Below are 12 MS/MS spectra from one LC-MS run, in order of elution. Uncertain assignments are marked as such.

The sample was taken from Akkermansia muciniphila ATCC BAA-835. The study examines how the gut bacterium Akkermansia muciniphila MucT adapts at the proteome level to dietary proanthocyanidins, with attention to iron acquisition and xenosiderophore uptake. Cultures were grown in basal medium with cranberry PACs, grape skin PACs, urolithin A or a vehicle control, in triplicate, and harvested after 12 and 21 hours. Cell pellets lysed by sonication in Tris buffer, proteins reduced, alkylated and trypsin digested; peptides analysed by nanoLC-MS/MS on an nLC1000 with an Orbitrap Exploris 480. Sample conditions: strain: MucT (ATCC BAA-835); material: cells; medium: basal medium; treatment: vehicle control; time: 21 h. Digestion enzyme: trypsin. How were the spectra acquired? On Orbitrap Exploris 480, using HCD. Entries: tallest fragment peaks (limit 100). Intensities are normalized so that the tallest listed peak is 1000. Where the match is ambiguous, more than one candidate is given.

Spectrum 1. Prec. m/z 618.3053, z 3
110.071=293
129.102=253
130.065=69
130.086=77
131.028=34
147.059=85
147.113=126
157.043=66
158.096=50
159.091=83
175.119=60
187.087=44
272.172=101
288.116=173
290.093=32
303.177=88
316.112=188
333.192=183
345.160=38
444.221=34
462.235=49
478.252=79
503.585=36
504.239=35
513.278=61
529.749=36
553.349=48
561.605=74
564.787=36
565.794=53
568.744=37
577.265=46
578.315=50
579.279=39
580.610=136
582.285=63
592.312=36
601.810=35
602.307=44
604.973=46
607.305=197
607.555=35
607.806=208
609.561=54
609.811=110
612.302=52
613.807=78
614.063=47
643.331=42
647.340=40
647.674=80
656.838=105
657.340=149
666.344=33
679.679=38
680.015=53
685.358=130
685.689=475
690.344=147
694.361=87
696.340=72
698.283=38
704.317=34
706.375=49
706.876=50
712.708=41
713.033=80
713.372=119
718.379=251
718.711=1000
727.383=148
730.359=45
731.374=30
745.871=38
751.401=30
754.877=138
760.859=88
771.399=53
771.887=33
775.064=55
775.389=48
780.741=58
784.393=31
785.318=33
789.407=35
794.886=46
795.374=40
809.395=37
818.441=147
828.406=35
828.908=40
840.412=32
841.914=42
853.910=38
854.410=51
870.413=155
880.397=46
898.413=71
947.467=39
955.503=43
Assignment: IGC[Propionamide]HTDSLHKLDEWK
ID confidence: strong, 90%
Also possible: none close
Modified residues: propionamide on C3 | Matched intensity: 32% | Species: Akkermansia muciniphila
Interpreted peaks:
147.11  y1
333.19  y2
462.24  y3
577.27  y4
690.34  y5
818.44  y6
955.50  y7
478.25  y7++
578.32  y9++
754.88  y12++
503.59  y12+++
841.91  y13++
561.61  y13+++
870.41  y14++
580.61  y14+++
345.16  b3
698.28  b6
785.32  b7
898.41  b8
582.29  b10++
696.34  b12++
760.86  b13++
853.91  b14++
129.10  y1-H2O
130.09  y1-NH3
444.22  y3-H2O
745.87  y12-H2O++
880.40  b8-H2O
612.30  parent-H2O+++
110.07  immonium H
159.09  immonium W
854.41  b14++ isotope

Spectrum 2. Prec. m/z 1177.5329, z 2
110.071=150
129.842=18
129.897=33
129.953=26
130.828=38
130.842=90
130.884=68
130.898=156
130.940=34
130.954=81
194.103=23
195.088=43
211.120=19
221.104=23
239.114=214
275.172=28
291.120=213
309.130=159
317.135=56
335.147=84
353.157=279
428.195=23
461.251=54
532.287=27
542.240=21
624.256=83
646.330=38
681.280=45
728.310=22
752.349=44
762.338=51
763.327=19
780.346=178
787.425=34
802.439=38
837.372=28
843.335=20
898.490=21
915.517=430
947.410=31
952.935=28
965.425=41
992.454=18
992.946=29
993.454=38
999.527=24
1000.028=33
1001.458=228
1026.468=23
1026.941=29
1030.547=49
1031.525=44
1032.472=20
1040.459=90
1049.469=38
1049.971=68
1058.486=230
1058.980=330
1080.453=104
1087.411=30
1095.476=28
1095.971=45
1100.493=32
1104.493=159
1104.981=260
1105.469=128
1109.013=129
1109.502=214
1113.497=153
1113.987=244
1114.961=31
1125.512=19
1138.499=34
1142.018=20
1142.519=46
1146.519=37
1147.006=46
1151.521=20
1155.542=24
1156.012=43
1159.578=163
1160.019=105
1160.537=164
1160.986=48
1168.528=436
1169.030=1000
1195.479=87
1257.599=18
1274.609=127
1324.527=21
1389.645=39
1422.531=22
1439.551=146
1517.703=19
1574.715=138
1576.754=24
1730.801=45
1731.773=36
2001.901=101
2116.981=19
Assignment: HTNPC[Propionamide]GVGQDDEDLRNAWQK
ID confidence: strong, 90%
Also possible: none close
Modified residues: propionamide on C5 | Matched intensity: 66% | Species: Akkermansia muciniphila
Interpreted peaks:
275.17  y2
461.25  y3
532.29  y4
646.33  y5
802.44  y6
915.52  y7
1030.55  y8
1159.58  y9
1274.61  y10
1389.65  y11
1517.70  y12
1574.72  y13
1730.80  y15
952.94  y16++
2001.90  y17
1001.46  y17++
1058.49  y18++
1109.01  y19++
239.11  b2
353.16  b3
624.26  b5
681.28  b6
780.35  b7
837.37  b8
965.43  b9
1080.45  b10
1195.48  b11
1324.53  b12
1439.55  b13
947.41  b17++
1040.46  b18++
1104.49  b19++
898.49  y7-NH3
1257.60  y10-NH3
992.45  y17-H2O++
992.95  y17-NH3++
1049.47  y18-H2O++
1049.97  y18-NH3++
1100.49  y19-NH3++
221.10  b2-H2O
335.15  b3-H2O
762.34  b7-H2O
763.33  b7-NH3
1422.53  b13-NH3
1095.48  b19-H2O++
1095.97  b19-NH3++
211.12  a2
752.35  a7
1168.53  parent-H2O++
1169.03  parent-NH3++
428.20  internal PC[Propionamide]GV
110.07  immonium H
993.45  y17-NH3++ isotope
1058.98  y18++ isotope

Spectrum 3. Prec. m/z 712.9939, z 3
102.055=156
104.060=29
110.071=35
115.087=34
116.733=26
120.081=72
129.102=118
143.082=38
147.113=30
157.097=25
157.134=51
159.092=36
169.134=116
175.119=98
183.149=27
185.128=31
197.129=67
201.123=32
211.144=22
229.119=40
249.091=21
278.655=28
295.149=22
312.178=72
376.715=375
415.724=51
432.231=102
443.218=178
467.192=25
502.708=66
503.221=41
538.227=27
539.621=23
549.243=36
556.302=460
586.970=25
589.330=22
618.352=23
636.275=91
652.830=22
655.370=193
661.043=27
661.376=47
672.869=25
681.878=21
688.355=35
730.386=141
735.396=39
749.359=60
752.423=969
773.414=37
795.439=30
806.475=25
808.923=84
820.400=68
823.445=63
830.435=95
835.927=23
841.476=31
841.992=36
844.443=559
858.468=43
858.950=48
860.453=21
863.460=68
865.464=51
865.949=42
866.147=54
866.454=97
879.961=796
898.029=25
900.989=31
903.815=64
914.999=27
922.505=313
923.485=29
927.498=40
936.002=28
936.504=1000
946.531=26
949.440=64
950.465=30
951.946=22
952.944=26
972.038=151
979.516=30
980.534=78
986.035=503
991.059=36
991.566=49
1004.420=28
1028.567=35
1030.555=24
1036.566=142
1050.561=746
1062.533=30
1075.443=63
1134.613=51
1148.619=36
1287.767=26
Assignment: AERDSAACEAALEALSEC[Propionamide]AR
ID confidence: weak, 40%
Also possible: none close
Interpreted peaks:
175.12  y1
549.24  y4
636.28  y5
749.36  y6
820.40  y7
949.44  y8
1062.53  y9
467.19  b9++
1004.42  b10
502.71  b10++
1075.44  b11
538.23  b11++
102.06  immonium E

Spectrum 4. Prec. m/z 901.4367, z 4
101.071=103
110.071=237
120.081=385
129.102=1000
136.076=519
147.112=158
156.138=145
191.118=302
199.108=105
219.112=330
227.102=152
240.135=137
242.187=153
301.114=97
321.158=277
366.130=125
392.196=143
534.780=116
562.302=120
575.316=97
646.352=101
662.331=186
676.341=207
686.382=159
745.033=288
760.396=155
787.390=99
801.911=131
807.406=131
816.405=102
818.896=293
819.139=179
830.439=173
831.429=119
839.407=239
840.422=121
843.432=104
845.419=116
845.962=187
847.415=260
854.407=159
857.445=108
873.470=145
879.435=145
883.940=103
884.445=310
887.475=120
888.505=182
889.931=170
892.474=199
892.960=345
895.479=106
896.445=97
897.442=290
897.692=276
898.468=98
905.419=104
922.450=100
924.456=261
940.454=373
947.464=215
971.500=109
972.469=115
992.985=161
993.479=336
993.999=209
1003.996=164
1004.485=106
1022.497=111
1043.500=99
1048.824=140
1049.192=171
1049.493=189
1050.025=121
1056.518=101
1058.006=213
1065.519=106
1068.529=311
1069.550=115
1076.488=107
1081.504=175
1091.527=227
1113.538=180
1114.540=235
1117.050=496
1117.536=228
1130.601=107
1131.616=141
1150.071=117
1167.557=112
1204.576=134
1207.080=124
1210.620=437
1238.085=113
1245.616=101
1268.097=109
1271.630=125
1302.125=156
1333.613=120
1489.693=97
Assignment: AFLKDANLQEDMELHGMVSLYEKTYNGLAC[Propionamide]K
ID confidence: strong, 90%
Also possible: none close
Modified residues: propionamide on C30 | Matched intensity: 39% | Species: Akkermansia muciniphila
Interpreted peaks:
147.11  y1
321.16  y2
392.20  y3
562.30  y5
676.34  y6
839.41  y7
940.45  y8
534.78  y9++
830.44  y14++
924.46  y16++
992.99  y17++
662.33  y17+++
219.11  b2
575.32  b5
646.35  b6
760.40  b7
873.47  b8
1130.60  b10
1245.62  b11
972.47  b17++
1065.52  b19++
1268.10  b22++
129.10  y1-H2O
922.45  y8-H2O
1113.54  b10-NH3
191.12  a2
301.11  internal DAN
101.07  immonium Q
110.07  immonium H
120.08  immonium F
136.08  immonium Y
993.48  y17++ isotope
1114.54  b10-NH3 isotope

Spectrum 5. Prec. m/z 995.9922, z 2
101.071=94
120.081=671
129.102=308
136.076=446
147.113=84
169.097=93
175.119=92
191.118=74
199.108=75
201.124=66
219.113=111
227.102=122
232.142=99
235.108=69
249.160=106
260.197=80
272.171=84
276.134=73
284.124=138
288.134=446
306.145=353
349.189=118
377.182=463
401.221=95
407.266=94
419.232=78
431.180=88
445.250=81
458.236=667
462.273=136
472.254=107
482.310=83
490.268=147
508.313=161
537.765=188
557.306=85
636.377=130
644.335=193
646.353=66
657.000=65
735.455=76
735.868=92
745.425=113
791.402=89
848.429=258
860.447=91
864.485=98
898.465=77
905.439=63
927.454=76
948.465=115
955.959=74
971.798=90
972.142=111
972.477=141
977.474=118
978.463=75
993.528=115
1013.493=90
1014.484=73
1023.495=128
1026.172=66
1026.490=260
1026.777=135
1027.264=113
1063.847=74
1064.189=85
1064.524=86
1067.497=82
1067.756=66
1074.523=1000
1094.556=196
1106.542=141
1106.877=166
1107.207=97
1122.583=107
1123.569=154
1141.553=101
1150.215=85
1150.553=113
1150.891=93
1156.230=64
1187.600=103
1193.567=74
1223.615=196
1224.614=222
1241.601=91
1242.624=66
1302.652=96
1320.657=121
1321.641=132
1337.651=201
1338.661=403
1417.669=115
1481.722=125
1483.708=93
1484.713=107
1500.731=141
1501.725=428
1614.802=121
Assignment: ASFALYN[Deamidated]TEEEVQTFLK
ID confidence: moderate, 80%
Also possible: ASFALYNTEEEVQTFLK via the M+1 peak (very weak, 15%)
Species: Akkermansia muciniphila
Interpreted peaks, taking the likeliest candidate:
147.11  y1
260.20  y2
407.27  y3
508.31  y4
636.38  y5
735.46  y6
864.49  y7
993.53  y8
1122.58  y9
1223.62  y10
1338.66  y11
1501.73  y12
1614.80  y13
306.15  b3
377.18  b4
490.27  b5
129.10  y1-H2O
1320.66  y11-H2O
1321.64  y11-NH3
1483.71  y12-H2O
288.13  b3-H2O
472.25  b5-H2O
349.19  a4
462.27  a5
419.23  internal SFAL
101.07  immonium Q
120.08  immonium F
136.08  immonium Y
1224.61  y10 isotope
1484.71  y12-H2O isotope

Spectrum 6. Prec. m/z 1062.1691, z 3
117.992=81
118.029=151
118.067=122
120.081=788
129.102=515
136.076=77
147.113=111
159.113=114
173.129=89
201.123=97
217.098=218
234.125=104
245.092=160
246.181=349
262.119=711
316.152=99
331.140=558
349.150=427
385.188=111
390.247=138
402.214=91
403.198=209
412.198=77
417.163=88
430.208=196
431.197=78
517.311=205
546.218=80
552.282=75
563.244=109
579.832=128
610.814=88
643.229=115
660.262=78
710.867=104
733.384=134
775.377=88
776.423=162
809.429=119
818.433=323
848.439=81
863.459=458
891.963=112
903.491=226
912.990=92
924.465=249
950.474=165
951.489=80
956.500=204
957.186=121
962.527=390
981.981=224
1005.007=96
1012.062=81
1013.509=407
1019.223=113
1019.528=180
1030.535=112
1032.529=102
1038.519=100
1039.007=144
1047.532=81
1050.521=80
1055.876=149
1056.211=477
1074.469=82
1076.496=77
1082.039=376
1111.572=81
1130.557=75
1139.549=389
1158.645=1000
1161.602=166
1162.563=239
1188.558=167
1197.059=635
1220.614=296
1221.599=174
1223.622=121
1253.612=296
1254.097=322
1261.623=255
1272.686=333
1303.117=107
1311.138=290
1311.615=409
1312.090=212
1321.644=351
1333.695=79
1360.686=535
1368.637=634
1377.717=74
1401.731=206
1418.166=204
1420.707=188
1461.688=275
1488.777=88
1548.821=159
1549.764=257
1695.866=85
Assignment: FNSVDDLDDSIDNALEVTGMEGITDRDVK via the M+1 peak
ID confidence: strong, 90%
Also possible: none close
Modified residues: none | Matched intensity: 49% | Species: Akkermansia muciniphila
Interpreted peaks:
147.11  y1
246.18  y2
517.31  y4
733.38  y6
903.49  y8
1032.53  y9
1220.61  y11
1321.64  y12
1420.71  y13
710.87  y13++
1549.76  y14
775.38  y14++
924.47  y17++
981.98  y18++
1038.52  y19++
1082.04  y20++
1139.55  y21++
1197.06  y22++
1253.61  y23++
1311.14  y24++
1368.64  y25++
1418.17  y26++
1461.69  y27++
262.12  b2
349.15  b3
563.24  b5
129.10  y1-H2O
1130.56  y21-H2O++
1188.56  y22-NH3++
245.09  b2-NH3
331.14  b3-H2O
430.21  b4-H2O
431.20  b4-NH3
546.22  b5-NH3
660.26  b6-H2O
234.13  a2
173.13  internal SI-CO
201.12  internal SI
316.15  internal DSI
417.16  internal SVDD
120.08  immonium F

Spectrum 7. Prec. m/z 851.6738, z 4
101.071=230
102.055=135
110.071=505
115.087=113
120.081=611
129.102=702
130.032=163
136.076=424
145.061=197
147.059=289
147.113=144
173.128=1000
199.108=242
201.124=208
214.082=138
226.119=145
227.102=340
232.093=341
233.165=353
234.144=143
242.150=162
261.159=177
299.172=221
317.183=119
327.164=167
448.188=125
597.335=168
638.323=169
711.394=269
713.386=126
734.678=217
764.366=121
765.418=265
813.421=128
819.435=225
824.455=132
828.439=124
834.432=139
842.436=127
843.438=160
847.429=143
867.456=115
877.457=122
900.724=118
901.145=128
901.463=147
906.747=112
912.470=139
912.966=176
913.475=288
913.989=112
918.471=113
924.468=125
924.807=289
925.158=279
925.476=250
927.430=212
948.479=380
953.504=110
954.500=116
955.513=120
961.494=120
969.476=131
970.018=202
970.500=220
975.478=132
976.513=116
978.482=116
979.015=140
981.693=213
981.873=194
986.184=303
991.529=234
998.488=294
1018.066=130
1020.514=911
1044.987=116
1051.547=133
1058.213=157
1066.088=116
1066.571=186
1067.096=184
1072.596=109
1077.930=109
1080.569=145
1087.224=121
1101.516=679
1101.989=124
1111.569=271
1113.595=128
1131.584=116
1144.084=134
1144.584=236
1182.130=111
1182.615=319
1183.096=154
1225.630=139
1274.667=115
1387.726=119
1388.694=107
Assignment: SGSICLAAAEHGYSQADLLKYIIAYSMDRQK via the M+1 peak
ID confidence: weak, 50%
Also possible: SGSICLAAAEHGYSQ[Deamidated]ADLLKYIIAYSMDRQK (very weak, 30%)
Interpreted peaks, taking the likeliest candidate:
147.11  y1
764.37  y6
927.43  y7
998.49  y8
1111.57  y9
1387.73  y11
924.47  y24+++
145.06  b2
232.09  b3
448.19  b5
129.10  y1-H2O
955.51  y16-H2O++
1144.58  y19-H2O++
214.08  b3-H2O
327.16  b4-H2O
101.07  immonium Q
102.06  immonium E
110.07  immonium H
136.08  immonium Y
924.81  y24+++ isotope

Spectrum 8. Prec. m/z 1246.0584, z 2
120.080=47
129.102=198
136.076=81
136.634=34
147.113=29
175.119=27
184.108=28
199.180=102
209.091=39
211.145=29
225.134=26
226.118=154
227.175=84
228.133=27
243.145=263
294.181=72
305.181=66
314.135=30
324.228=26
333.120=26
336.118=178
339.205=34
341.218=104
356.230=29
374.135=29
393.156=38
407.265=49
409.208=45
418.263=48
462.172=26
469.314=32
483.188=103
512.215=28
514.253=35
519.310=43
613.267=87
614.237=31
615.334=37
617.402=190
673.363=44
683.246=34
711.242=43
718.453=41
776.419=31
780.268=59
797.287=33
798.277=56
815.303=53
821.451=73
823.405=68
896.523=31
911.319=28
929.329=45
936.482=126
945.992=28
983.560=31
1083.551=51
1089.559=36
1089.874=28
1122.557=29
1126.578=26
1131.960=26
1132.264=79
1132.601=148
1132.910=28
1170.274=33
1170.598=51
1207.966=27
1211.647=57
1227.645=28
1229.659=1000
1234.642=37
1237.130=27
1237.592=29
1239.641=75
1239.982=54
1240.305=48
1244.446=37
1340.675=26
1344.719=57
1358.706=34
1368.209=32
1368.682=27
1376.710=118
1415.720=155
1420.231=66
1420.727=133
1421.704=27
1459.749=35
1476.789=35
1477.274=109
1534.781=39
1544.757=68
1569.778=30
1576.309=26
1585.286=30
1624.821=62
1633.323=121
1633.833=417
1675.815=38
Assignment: DGYFMNSMEGEPPVDCTPLLFK via the M+1 peak
ID confidence: very strong, 99%
Also possible: none close
Modified residues: none | Matched intensity: 49% | Species: Akkermansia muciniphila
Interpreted peaks:
147.11  y1
294.18  y2
407.27  y3
617.40  y5
718.45  y6
821.45  y7
936.48  y8
1132.60  y10
1229.66  y11
615.33  y11++
1358.71  y12
1415.72  y13
1544.76  y14
1675.82  y15
336.12  b3
483.19  b4
815.30  b7
129.10  y1-H2O
1211.65  y11-H2O
1340.68  y12-H2O
711.24  b6-NH3
797.29  b7-H2O
798.28  b7-NH3
929.33  b8-NH3
199.18  internal LL-CO
211.15  internal PL
227.18  internal LL
324.23  internal PLL
333.12  internal MNS
393.16  internal FMN
409.21  internal PPVD
512.22  internal PPVDC
613.27  internal PPVDCT
120.08  immonium F
136.08  immonium Y

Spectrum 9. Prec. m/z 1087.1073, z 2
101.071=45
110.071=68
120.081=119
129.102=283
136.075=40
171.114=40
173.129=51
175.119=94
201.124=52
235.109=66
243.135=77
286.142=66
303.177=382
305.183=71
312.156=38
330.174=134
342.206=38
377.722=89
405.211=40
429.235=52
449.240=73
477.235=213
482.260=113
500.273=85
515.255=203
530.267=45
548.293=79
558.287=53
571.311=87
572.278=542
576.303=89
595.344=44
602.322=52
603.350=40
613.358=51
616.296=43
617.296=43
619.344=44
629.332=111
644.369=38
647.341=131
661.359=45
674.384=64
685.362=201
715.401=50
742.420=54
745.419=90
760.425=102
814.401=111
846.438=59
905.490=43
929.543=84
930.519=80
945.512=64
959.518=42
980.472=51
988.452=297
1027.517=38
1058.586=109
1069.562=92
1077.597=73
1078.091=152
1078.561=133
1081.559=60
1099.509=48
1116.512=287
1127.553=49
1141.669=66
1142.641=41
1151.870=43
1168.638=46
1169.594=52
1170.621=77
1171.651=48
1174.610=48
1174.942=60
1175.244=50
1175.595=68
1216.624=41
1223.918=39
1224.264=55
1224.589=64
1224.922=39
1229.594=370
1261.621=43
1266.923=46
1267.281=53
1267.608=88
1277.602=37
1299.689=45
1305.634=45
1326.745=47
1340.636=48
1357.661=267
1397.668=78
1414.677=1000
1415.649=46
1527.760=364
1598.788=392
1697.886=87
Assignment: EALKEQFGQLVALAAAQVTGK via the M+1 peak
ID confidence: weak, 45%
Also possible: none close
Interpreted peaks:
305.18  y3
603.35  y6
674.38  y7
745.42  y8
929.54  y10
571.31  b5
846.44  b7
129.10  y1-H2O
1077.60  parent-H2O++
1078.09  parent-NH3++
101.07  immonium Q
120.08  immonium F

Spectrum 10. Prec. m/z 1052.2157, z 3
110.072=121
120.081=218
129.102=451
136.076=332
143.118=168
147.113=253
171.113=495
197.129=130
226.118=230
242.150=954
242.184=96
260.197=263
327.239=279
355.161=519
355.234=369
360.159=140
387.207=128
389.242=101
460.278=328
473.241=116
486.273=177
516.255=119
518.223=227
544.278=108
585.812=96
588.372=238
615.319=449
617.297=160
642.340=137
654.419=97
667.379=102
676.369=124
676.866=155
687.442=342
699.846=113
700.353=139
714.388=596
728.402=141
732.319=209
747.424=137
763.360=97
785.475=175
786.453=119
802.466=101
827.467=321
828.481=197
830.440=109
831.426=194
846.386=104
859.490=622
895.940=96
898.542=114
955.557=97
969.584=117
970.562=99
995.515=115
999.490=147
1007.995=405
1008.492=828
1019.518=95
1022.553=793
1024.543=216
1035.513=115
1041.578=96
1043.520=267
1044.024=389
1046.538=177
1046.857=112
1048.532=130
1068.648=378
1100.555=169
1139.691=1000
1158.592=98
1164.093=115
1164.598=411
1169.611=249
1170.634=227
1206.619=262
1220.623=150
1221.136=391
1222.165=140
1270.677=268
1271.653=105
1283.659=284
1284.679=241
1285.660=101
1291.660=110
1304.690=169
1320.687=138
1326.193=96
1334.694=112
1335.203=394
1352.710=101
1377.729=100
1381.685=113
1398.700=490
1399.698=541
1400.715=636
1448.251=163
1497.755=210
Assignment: VAALMEVLKLAPQ[Deamidated]EYVDNFYGDVKAEIK
ID confidence: moderate, 70%
Also possible: none close
Interpreted peaks:
147.11  y1
260.20  y2
389.24  y3
460.28  y4
588.37  y5
687.44  y6
802.47  y7
859.49  y8
1022.55  y9
1169.61  y10
1283.66  y11
642.34  y11++
1398.70  y12
699.85  y12++
1497.76  y13
1008.49  y17++
1100.56  y19++
1164.60  y20++
1221.14  y21++
1270.68  y22++
1335.20  y23++
1400.72  y24++
995.52  y26+++
171.11  b2
242.15  b3
355.23  b4
486.27  b5
615.32  b6
714.39  b7
827.47  b8
955.56  b9
1068.65  b10
1139.69  b11
1448.25  b26++
129.10  y1-H2O
1381.69  y12-NH3
999.49  y17-H2O++
1326.19  y23-H2O++
143.12  a2
327.24  a4
1046.54  parent-NH3+++
360.16  internal MEV
387.21  internal AALM
473.24  internal LMEV
120.08  immonium F
136.08  immonium Y
700.35  y12++ isotope
1399.70  y12 isotope

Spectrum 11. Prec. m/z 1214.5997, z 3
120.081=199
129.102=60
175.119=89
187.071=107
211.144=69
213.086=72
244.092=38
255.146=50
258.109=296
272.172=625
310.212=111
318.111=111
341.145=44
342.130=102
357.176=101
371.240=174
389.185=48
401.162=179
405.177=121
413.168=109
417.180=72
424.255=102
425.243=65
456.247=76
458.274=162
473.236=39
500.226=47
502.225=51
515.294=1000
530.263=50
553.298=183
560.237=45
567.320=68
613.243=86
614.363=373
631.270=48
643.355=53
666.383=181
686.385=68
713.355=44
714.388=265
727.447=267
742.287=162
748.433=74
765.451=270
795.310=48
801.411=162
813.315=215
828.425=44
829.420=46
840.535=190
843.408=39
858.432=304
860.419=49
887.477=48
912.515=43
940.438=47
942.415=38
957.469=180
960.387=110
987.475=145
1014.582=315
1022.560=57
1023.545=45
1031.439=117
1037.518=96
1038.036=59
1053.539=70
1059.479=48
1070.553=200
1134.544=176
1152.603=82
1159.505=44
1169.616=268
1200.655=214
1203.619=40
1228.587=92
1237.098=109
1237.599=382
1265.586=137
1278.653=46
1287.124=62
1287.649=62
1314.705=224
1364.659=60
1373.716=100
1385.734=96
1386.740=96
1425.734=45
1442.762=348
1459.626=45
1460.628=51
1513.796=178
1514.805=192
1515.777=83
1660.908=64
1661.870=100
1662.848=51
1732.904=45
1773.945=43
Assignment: DAAFPLVNEIVPTSDPDEAFAGANWC[Propionamide]LLVGSVPR
ID confidence: strong, 90%
Also possible: none close
Modified residues: propionamide on C26 | Matched intensity: 63% | Species: Akkermansia muciniphila
Interpreted peaks:
175.12  y1
272.17  y2
371.24  y3
458.27  y4
515.29  y5
614.36  y6
727.45  y7
840.54  y8
1014.58  y9
1200.66  y10
1314.71  y11
1385.73  y12
1442.76  y13
1513.80  y14
1237.10  y23++
187.07  b2
258.11  b3
405.18  b4
502.23  b5
714.39  b7
828.43  b8
957.47  b9
1070.55  b10
1169.62  b11
255.15  y2-NH3
1425.73  y13-NH3
1228.59  y23-NH3++
940.44  b9-NH3
1152.60  b11-NH3
686.39  a7
211.14  internal PL
213.09  internal DP
244.09  internal NE
310.21  internal PLV
342.13  internal PDE
357.18  internal NEI
413.17  internal PDEA
424.26  internal PLVN
456.25  internal LVNE
553.30  internal PLVNE
560.24  internal PDEAF
613.24  internal PTSDPD
631.27  internal PDEAFA
666.38  internal PLVNEI
120.08  immonium F
1386.74  y12 isotope
1514.81  y14 isotope

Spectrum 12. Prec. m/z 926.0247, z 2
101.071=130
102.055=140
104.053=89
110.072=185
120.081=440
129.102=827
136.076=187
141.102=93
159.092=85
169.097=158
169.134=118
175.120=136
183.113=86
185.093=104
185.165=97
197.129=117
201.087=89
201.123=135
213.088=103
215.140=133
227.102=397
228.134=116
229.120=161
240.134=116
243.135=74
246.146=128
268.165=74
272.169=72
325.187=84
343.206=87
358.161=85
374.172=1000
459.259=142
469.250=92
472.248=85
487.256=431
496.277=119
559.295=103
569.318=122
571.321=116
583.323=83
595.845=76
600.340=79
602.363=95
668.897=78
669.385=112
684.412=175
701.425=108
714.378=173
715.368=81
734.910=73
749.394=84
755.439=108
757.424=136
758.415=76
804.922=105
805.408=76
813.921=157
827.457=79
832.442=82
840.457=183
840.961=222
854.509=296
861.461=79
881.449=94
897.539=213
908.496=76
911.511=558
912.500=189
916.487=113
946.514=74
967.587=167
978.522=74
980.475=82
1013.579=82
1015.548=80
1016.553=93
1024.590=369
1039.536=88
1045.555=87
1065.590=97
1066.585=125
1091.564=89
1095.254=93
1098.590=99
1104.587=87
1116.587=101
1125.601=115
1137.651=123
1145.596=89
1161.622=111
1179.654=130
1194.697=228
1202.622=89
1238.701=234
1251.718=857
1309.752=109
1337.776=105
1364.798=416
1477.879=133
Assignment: [Delta:H(2)C(2)]-EAFILGGLIGTAIHSIGR
ID confidence: strong, 90%
Also possible: none close
Modified residues: an acetaldehyde adduct on the N-terminus | Matched intensity: 39% | Species: Akkermansia muciniphila
Interpreted peaks:
175.12  y1
569.32  y5
911.51  y9
1024.59  y10
1194.70  y12
1251.72  y13
1364.80  y14
1477.88  y15
227.10  b2
374.17  b3
487.26  b4
600.34  b5
714.38  b7
827.46  b8
469.25  b4-H2O
459.26  a4
228.13  internal LGG
102.06  immonium E
110.07  immonium H
120.08  immonium F